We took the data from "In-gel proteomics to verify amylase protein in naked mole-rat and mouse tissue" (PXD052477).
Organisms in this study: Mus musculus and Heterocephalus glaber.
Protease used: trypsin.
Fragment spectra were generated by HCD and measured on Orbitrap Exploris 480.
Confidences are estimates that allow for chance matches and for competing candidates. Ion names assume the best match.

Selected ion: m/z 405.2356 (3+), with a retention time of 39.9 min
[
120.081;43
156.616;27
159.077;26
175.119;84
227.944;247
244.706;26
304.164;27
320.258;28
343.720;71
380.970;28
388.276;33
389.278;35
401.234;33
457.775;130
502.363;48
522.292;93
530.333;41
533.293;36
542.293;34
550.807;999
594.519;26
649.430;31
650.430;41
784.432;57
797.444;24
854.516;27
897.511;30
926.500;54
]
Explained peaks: y1 (175.119); y2 (304.164); y4 (530.333); y5++ (343.720); y6++ (401.234); y7++ (457.775); y8++ (522.292); y9++ (550.807); b7 (797.444); y6-NH3 (784.432); y7-NH3 (897.511); y9-NH3++ (542.293)
Best hit: IGELDRLIER
Est. probability: 99%
PTMs: none; Error: +1.9 ppm; Matched intensity: 68%; Neutral mass: 1212.685 Da; Residues the ladder does not order: none